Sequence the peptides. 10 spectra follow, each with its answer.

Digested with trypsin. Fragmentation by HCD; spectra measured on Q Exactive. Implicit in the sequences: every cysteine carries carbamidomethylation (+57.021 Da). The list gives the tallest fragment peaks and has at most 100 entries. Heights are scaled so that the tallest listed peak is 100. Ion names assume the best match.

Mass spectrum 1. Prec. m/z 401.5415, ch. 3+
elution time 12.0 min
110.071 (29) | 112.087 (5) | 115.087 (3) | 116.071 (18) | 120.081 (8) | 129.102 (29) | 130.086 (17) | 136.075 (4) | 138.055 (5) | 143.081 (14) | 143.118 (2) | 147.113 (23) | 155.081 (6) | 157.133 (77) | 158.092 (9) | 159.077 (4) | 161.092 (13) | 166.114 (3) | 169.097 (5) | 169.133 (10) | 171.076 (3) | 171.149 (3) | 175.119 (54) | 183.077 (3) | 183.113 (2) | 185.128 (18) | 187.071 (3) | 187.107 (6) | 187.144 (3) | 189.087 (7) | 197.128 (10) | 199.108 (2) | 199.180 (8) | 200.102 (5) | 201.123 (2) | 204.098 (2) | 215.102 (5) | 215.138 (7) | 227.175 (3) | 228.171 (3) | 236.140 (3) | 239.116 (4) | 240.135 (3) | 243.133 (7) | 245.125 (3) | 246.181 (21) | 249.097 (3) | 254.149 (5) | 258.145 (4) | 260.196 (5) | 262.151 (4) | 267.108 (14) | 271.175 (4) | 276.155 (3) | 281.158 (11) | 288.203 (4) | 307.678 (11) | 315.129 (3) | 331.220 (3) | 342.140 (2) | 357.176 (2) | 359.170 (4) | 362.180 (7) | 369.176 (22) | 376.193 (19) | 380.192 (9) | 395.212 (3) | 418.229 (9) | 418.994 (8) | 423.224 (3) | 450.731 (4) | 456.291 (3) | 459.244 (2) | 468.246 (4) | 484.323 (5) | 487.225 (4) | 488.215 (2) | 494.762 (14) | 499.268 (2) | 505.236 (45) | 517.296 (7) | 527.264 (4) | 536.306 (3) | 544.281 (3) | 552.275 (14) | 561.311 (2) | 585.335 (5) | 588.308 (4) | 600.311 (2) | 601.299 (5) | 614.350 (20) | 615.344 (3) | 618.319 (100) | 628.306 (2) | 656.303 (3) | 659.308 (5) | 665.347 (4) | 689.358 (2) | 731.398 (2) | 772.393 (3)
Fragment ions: Imm-R-NH3 at 112.087 | y1-NH3 at 158.092 | y2 2+ at 166.114 | y1 at 175.119 | a2 at 187.107 | b2 at 215.102 | a3 at 258.145 | y4 2+ at 281.158 | y2 at 331.220 | y6 2+ at 395.212 | y7-NH3 2+ at 450.731 | y7 2+ at 459.244 | y8 2+ at 494.762 | y4-NH3 at 544.281 | y9 2+ at 552.275 | y4 at 561.311 | y5-NH3 at 659.308 | y6-NH3 at 772.393
Top hit: VDAQIDTERR
Assignment confidence: firm, 99%
Mass error: -2.0 ppm | Precursor neutral mass: 1201.603 Da | Residues the ladder does not order: I5-D6, T7-E8

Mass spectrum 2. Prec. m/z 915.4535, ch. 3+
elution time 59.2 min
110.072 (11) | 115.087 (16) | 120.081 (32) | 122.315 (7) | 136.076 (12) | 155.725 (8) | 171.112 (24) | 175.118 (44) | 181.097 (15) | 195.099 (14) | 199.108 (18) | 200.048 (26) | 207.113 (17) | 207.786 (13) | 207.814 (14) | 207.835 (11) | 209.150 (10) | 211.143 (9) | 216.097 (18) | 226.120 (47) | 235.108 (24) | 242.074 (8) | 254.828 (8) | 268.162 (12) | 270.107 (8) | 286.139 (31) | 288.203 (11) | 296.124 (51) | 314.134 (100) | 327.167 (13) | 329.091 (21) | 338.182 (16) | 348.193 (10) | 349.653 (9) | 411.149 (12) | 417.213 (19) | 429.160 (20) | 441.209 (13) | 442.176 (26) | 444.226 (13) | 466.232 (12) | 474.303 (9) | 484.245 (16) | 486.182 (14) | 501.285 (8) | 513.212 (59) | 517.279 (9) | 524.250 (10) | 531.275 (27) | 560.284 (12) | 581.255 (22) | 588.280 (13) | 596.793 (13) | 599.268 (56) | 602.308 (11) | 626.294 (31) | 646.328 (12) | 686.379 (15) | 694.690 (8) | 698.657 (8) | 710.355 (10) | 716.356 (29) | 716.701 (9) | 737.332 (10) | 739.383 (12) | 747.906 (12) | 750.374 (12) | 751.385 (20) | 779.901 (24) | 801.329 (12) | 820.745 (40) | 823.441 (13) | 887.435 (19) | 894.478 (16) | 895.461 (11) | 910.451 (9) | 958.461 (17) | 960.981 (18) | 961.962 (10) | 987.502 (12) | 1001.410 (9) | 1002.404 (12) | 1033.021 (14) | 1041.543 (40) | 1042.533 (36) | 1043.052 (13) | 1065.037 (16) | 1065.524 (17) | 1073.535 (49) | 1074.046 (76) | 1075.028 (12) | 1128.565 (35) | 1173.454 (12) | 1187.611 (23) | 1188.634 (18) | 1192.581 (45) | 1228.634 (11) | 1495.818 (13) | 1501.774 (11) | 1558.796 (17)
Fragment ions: Imm-H at 110.072 | Imm-F at 120.081 | b2 at 171.112 | y1 at 175.118 | internal GPL at 268.162 | internal GDP at 270.107 | b3 at 286.139 | y2 at 288.203 | internal DPT-H2O at 296.124 | internal DPT at 314.134 | internal PQT at 327.167 | internal DPTD at 429.160 | internal PQTN at 441.209 | y7 2+ at 444.226 | b5-H2O at 466.232 | y4 at 474.303 | b5 at 484.245 | b6-H2O at 581.255 | y10-NH3 2+ at 588.280 | y10 2+ at 596.793 | b6 at 599.268 | y11 2+ at 646.328 | y6-CH4SO at 686.379 | y14-CH4SO 2+ at 747.906 | y6 at 750.374 | y13 2+ at 751.385 | y14 2+ at 779.901 | y7-CH4SO at 823.441 | y7 at 887.435 | y8-CH4SO at 894.478 | y16 2+ at 910.451 | y8 at 958.461 | y17 2+ at 960.981 | y9-CH4SO at 1041.543 | y19-NH3 2+ at 1065.037 | y19 2+ at 1073.535 | y19 2+ iso1 at 1074.046 | y10 at 1192.581 | y13 at 1501.774 | y14 at 1558.796
Top hit: LGDPTDPQTNFGPLVSFAHM[+15.9949]ESVLR
Assignment confidence: firm, 99%
Mass error: +4.0 ppm | Precursor neutral mass: 2743.339 Da | Residues the ladder does not order: L1-G2, P4-T5, P7-Q8, N10-F11, P13-L14, S16-F17, M20-E21, S22-V23

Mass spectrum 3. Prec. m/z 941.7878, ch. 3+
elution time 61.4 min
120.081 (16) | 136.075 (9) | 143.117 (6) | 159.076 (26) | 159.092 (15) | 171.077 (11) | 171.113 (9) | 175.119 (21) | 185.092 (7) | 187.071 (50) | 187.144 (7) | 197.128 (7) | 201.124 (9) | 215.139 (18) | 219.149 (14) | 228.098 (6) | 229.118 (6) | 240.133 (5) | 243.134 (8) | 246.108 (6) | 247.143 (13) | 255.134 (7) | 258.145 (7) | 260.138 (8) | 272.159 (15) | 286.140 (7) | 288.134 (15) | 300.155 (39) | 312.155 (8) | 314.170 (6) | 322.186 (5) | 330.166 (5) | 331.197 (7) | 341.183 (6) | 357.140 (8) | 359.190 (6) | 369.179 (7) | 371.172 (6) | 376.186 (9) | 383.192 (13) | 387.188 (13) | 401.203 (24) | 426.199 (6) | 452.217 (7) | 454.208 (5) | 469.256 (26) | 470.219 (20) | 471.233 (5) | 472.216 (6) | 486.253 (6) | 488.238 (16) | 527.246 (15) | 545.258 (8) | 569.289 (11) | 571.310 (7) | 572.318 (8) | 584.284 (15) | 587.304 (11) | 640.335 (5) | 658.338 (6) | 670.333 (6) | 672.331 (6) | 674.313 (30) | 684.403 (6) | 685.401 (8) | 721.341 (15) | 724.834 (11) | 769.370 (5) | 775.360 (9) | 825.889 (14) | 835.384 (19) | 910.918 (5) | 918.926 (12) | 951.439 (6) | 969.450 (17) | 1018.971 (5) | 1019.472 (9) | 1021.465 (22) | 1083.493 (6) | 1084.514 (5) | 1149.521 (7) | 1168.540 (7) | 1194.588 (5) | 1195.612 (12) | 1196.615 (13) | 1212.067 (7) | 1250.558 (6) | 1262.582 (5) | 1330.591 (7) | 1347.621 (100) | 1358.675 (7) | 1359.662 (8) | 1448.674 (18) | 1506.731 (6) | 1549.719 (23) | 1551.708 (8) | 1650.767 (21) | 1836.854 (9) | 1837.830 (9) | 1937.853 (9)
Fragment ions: Imm-F at 120.081 | internal GL-CO at 143.117 | a2 at 159.076 | Imm-W at 159.092 | internal GL at 171.113 | y1 at 175.119 | b2 at 187.071 | internal IT-CO at 187.144 | internal IT-H2O at 197.128 | internal VT at 201.124 | internal IT at 215.139 | internal TSG-H2O at 228.098 | internal EV at 229.118 | internal SGL-H2O at 240.133 | internal LE at 243.134 | internal TSG at 246.108 | internal SGL at 258.145 | internal TW-CO at 260.138 | a3 at 272.159 | internal TW at 288.134 | b3 at 300.155 | internal EVT-H2O at 312.155 | y2 at 322.186 | internal EVT at 330.166 | internal ITSG at 359.190 | b4-H2O at 383.192 | internal SGLE at 387.188 | b4 at 401.203 | y3 at 469.256 | b5-H2O at 470.219 | b5 at 488.238 | b6-H2O at 527.246 | b6 at 545.258 | y4 at 584.284 | b7-H2O at 640.335 | b7 at 658.338 | y10 2+ at 674.313 | y5 at 721.341 | y11 2+ at 724.834 | b8-H2O at 769.370 | y12 2+ at 775.360 | y13 2+ at 825.889 | y6 at 835.384 | y14 2+ at 918.926 | y15 2+ at 969.450 | y16 2+ at 1018.971 | y16 2+ iso1 at 1019.472 | y7 at 1021.465 | y17 2+ at 1083.493 | y8 at 1149.521 | y19 2+ at 1168.540 | y20 2+ at 1212.067 | y9 at 1250.558 | y21 2+ at 1262.582 | y10-NH3 at 1330.591 | y10 at 1347.621 | y11 at 1448.674 | y12 at 1549.719 | y13 at 1650.767 | y14 at 1836.854
Top hit: DAITSGLEVTWTTTPTQWNHDFFR
Assignment confidence: firm, 99%
Mass error: +4.1 ppm | Precursor neutral mass: 2822.342 Da | Residues the ladder does not order: D1-A2

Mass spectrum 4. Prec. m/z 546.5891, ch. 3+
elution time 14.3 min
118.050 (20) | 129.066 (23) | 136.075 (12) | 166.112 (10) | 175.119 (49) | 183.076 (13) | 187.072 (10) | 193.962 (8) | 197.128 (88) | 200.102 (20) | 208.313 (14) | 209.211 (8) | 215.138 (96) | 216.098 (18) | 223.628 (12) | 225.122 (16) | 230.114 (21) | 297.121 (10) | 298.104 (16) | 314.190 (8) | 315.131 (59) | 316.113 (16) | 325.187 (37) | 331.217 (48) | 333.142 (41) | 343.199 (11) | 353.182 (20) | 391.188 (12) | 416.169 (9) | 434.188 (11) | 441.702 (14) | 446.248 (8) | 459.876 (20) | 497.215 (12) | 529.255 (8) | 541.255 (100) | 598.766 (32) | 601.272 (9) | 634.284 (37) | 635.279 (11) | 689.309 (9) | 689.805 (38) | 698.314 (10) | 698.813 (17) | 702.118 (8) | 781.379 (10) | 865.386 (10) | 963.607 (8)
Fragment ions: Imm-Y at 136.075 | y2 2+ at 166.112 | y1 at 175.119 | internal AD at 187.072 | internal QA at 200.102 | a2 at 215.138 | y3 2+ at 223.628 | b2-H2O at 225.122 | internal QT at 230.114 | y2-NH3 at 314.190 | internal QAD at 315.131 | y2 at 331.217 | a3 at 343.199 | b3-H2O at 353.182 | y6 2+ at 391.188 | y7 2+ at 441.702 | y3 at 446.248 | y8-NH3 2+ at 497.215 | y9 2+ at 541.255 | y10 2+ at 598.766 | y5-NH3 at 601.272 | y11 2+ at 634.284 | y12-H2O 2+ at 689.309 | y12-NH3 2+ at 689.805 | y12 2+ at 698.314 | y7-NH3 at 865.386
Top hit: EIQADAQTYGDDRR
Assignment confidence: firm, 99%
Mass error: +0.8 ppm | Precursor neutral mass: 1636.745 Da | Residues the ladder does not order: E1-I2, A6-Q7, Y9-D11

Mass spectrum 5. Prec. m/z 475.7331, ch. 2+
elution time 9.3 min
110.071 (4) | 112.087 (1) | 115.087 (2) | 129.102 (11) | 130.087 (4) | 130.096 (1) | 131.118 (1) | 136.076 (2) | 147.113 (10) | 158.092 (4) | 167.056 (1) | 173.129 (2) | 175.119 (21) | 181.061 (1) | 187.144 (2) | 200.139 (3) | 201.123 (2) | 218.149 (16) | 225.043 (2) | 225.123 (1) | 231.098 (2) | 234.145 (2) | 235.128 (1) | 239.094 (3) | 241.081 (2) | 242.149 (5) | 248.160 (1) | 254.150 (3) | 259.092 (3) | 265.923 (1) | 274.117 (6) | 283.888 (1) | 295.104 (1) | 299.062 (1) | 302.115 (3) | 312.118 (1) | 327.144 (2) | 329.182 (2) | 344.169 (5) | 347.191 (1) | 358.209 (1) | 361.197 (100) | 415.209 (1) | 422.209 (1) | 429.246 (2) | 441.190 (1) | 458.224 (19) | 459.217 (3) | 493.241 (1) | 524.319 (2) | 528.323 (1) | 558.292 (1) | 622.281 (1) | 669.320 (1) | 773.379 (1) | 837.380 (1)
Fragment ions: y1-H2O at 129.102 | y1-NH3 at 130.087 | y1 at 147.113 | a2 at 173.129 | b2 at 201.123 | b3 at 329.182 | y4-CH4SO at 358.209 | y4 at 422.209 | y5-CH4SO at 429.246 | b4-NH3 at 441.190 | b4 at 458.224 | y5 at 493.241 | y6-CH4SO at 558.292 | y6 at 622.281 | y8-CH4SO at 773.379 | y8 at 837.380
Top hit: LSQEAGAM[+15.9949]K
Assignment confidence: firm, 98%
Mass error: -2.3 ppm | Precursor neutral mass: 949.452 Da | Residues the ladder does not order: G6-M8

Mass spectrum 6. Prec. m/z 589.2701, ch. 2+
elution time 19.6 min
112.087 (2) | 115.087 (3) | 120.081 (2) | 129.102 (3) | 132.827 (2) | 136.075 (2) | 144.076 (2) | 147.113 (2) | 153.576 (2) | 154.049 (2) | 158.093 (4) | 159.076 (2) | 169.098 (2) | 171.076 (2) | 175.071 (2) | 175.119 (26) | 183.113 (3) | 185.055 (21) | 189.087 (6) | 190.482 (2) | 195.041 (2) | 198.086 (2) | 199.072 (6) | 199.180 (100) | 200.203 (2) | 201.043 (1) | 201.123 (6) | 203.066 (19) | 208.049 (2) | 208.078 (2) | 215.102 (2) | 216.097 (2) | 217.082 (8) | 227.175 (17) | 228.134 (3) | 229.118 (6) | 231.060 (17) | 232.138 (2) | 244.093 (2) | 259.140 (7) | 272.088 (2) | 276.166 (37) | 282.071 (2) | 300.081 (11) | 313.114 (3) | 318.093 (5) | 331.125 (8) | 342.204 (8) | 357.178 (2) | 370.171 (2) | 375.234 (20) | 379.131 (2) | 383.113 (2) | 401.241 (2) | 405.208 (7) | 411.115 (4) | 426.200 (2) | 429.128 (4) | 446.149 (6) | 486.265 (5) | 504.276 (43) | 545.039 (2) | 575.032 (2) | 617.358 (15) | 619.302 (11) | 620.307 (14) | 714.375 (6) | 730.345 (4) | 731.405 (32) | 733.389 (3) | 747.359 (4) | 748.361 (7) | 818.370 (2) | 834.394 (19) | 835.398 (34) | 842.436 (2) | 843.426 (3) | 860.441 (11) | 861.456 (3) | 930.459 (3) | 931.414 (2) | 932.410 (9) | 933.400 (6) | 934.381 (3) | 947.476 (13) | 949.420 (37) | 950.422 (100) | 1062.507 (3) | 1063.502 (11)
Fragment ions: Imm-R-NH3 at 112.087 | y1-NH3 at 158.093 | y1 at 175.119 | a2 at 203.066 | b2 at 231.060 | y2-NH3 at 259.140 | y2 at 276.166 | b3-H2O at 300.081 | internal SEN-H2O at 313.114 | b3 at 318.093 | internal SEN at 331.125 | internal LEV at 342.204 | internal ENL at 357.178 | y3 at 375.234 | b4-H2O at 429.128 | internal DSEN at 446.149 | y4-H2O at 486.265 | y4 at 504.276 | y5 at 617.358 | y6-NH3 at 714.375 | y6 at 731.405 | y7-H2O at 842.436 | y7-NH3 at 843.426 | y7 at 860.441 | y8-NH3 at 930.459 | y8 at 947.476 | y9 at 1062.507
Top hit: DDSENLEVTR
Assignment confidence: firm, 99%
Mass error: -0.2 ppm | Precursor neutral mass: 1176.526 Da | Residues the ladder does not order: none

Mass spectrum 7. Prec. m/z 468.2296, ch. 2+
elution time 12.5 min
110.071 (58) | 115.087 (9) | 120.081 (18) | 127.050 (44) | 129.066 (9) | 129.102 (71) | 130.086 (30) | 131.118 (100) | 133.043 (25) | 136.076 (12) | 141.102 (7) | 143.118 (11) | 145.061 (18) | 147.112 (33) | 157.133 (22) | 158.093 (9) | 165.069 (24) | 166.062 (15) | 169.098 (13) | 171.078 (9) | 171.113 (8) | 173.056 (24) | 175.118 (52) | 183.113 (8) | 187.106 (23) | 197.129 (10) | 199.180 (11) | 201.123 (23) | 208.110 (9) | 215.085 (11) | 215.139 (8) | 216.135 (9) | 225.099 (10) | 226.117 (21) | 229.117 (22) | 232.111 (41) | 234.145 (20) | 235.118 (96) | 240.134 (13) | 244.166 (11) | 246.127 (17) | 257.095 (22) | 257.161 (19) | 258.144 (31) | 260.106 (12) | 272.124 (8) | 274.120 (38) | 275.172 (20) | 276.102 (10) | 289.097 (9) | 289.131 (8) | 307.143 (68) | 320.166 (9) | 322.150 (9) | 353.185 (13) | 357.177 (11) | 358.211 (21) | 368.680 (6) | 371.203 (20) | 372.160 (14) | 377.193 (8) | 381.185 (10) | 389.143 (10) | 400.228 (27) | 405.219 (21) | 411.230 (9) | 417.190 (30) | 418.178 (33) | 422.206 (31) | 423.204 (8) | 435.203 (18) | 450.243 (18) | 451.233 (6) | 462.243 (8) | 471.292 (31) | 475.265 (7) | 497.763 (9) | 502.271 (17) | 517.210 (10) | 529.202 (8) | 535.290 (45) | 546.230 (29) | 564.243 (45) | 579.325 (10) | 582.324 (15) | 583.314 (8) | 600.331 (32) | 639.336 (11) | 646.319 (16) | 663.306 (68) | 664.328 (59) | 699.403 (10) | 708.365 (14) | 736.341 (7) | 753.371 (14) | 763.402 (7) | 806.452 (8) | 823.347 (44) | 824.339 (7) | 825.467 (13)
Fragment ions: y1-H2O at 129.102 | y1-NH3 at 130.086 | a2 at 145.061 | y1 at 147.112 | b2 at 173.056 | y2-H2O at 257.161 | y2-NH3 at 258.144 | b3 at 272.124 | y2 at 275.172 | y3-CH4SO at 358.211 | y3 at 422.206 | y4-CH4SO at 471.292 | y4 at 535.290 | y5-CH4SO at 600.331 | y5-H2O at 646.319 | y5 at 664.328 | y6-CH4SO at 699.403 | y6 at 763.402
Top hit: GDVELM[+15.9949]QK
Assignment confidence: firm, 99%
Mass error: +1.8 ppm | Precursor neutral mass: 934.445 Da | Residues the ladder does not order: G1-D2

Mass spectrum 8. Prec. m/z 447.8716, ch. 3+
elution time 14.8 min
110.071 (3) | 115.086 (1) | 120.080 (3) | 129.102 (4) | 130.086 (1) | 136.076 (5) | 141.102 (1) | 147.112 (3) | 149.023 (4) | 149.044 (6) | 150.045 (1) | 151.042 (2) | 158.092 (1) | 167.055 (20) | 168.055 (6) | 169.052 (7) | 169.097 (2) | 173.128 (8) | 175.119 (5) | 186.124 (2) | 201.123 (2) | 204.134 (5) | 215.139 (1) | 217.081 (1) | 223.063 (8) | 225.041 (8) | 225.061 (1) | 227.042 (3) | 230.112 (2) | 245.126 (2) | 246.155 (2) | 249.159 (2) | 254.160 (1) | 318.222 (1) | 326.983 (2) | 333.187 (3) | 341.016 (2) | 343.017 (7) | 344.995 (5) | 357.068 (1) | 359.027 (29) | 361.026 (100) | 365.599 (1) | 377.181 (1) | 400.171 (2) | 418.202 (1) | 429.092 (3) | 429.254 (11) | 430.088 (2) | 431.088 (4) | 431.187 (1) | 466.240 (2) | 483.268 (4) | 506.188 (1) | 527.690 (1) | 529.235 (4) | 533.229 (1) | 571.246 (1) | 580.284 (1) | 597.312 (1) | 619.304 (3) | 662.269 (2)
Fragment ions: Imm-H at 110.071 | y1-NH3 at 158.092 | a2 at 173.128 | y1 at 175.119 | b2 at 201.123 | y6 2+ at 400.171 | y3 at 418.202 | y8-NH3 2+ at 506.188 | y4 at 533.229 | y9 2+ at 571.246 | y5 at 662.269
Top hit: SLLDNHEDNER
Assignment confidence: good, 90%
Mass error: -2.0 ppm | Precursor neutral mass: 1340.593 Da | Residues the ladder does not order: S1-L2, L3-N5, N9-E10

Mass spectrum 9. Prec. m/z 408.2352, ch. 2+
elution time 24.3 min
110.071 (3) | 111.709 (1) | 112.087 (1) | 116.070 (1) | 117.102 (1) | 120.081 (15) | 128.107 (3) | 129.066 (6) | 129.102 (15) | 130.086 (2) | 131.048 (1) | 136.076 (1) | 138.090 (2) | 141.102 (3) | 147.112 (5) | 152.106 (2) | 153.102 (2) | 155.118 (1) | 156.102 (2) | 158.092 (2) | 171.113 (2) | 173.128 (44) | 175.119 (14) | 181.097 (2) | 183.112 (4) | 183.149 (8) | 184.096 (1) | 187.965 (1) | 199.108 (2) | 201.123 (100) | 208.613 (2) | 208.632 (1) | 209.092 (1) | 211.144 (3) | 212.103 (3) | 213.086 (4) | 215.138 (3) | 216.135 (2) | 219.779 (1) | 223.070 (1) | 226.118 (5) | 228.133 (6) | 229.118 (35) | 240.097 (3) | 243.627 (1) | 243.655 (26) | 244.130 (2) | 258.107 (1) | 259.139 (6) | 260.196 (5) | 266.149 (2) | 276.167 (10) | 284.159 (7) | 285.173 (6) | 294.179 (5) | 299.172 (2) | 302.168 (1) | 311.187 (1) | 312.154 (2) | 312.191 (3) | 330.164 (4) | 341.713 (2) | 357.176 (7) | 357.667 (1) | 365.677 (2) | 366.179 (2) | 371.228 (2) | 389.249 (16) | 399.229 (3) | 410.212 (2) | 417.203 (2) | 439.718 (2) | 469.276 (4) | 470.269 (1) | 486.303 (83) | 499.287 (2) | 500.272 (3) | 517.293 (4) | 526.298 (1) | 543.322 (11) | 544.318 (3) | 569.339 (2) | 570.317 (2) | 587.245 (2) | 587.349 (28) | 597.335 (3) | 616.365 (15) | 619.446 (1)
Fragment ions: Imm-R-NH3 at 112.087 | y1-NH3 at 158.092 | internal TP-CO at 171.113 | y1 at 175.119 | internal TP-H2O at 181.097 | internal PI-CO at 183.149 | internal TP at 199.108 | a2 at 201.123 | internal PI at 211.144 | internal LT at 215.138 | b2 at 229.118 | y4 2+ at 243.655 | y2-NH3 at 259.139 | y2 at 276.167 | y5-H2O 2+ at 285.173 | y5 2+ at 294.179 | a3 at 302.168 | b3-H2O at 312.154 | internal LTP at 312.191 | b3 at 330.164 | y6-H2O 2+ at 341.713 | y3 at 389.249 | precursor-H2O 2+ at 399.229 | y4-NH3 at 469.276 | y4 at 486.303 | y5-H2O at 569.339 | y5 at 587.349
Top hit: DLTPITR
Assignment confidence: firm, 98%
Mass error: +1.2 ppm | Precursor neutral mass: 814.456 Da | Residues the ladder does not order: D1-L2

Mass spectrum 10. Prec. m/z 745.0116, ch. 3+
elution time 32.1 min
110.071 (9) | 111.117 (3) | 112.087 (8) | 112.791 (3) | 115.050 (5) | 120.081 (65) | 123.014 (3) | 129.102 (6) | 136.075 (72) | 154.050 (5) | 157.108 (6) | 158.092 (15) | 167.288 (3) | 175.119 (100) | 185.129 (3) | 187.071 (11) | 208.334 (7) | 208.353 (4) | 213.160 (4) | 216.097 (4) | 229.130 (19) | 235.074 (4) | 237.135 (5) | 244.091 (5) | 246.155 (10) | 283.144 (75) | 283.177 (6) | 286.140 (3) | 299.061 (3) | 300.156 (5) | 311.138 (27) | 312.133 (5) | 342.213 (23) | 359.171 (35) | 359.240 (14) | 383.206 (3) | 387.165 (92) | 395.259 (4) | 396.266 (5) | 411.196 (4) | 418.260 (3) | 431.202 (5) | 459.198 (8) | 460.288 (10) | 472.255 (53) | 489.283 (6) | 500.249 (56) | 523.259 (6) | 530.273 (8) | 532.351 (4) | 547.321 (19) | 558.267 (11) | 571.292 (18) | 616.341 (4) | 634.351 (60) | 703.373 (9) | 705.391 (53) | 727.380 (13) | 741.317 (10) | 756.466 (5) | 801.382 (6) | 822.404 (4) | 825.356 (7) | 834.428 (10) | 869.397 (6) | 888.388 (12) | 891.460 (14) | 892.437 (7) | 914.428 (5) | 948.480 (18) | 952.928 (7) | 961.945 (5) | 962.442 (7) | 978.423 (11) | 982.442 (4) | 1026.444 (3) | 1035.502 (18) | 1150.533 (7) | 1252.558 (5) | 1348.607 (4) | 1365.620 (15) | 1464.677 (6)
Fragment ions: Imm-H at 110.071 | Imm-R-NH3 at 112.087 | internal GG at 115.050 | Imm-F at 120.081 | Imm-Y at 136.075 | y1-H2O at 157.108 | y1-NH3 at 158.092 | y1 at 175.119 | internal AI at 185.129 | internal GE at 187.071 | internal NT at 216.097 | internal HV at 237.135 | internal GGE at 244.091 | a2 at 283.144 | b2 at 311.138 | internal SSH at 312.133 | y3-NH3 at 342.213 | y3 at 359.240 | internal SSHV at 411.196 | internal FSSH at 459.198 | y4 at 460.288 | y5 at 547.321 | y6-H2O at 616.341 | y6 at 634.351 | y7 at 705.391 | y16 2+ at 801.382 | y8 at 834.428 | y9 at 891.460 | y10 at 948.480 | y19-H2O 2+ at 952.928 | y19 2+ at 961.945 | y19 2+ iso1 at 962.442 | b8 at 982.442 | y11 at 1035.502 | y12 at 1150.533 | y14-NH3 at 1348.607 | y14 at 1365.620 | y15 at 1464.677
Top hit: YFFSSHVNTDSGGEASSTAIR
Assignment confidence: firm, 98%
Mass error: +2.1 ppm | Precursor neutral mass: 2232.013 Da | Residues the ladder does not order: Y1-F2, F3-S5, A19-I20